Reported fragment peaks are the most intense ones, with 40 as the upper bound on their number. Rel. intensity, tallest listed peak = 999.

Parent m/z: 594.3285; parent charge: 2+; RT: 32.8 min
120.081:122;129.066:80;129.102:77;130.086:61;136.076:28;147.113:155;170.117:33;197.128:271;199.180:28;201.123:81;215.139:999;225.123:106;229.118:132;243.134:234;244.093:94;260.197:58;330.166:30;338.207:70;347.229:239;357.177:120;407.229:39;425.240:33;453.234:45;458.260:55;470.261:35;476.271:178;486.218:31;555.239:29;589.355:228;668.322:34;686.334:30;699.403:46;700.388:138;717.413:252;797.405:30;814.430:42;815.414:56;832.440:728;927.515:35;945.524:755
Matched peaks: y1 +K 147.113; y2 +L 260.197; y3 +S 347.229; y4 +E 476.271; y5 +L 589.355; y6 +Q 717.413; y7 +D 832.440; y8 +L 945.524; b2 +EI 243.134; y1-18 129.102; y1-17 130.086; y4-18 458.260; y6-18 699.403; y6-17 700.388; y7-18 814.430; y7-17 815.414; y8-18 927.515; b2-18 225.123; b3-18 338.207; b4-18 453.234; a2 215.139; int(SL) 201.123; int(LD) 229.118; int(DQ) 244.093; int(LES) 330.166; int(LDQ) 357.177; int(ILDQ) 470.261; int(DQLE) 486.218
Plausible peptides:
1. EILDQLESLK (near certain, 99%)
Mods: none
Chemical formula: C52H90N12O19
Error: -1.7 ppm
Share of listed intensity explained: 87%
Backbone bonds with an ion: 8 of 9
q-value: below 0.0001
Neutral mass: 1186.642 Da

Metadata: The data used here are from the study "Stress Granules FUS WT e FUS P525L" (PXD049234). Source organism: Homo sapiens. Sample details: material: stress granule immunoprecipitate; genotype: FUS P525L; treatment: anti-GFP pull-down (GFP-G3BP1); stress: sodium arsenite 0.5 mM. Peptides were produced with trypsin as the protease. Recorded with HCD fragmentation (instrument: Orbitrap Exploris 480).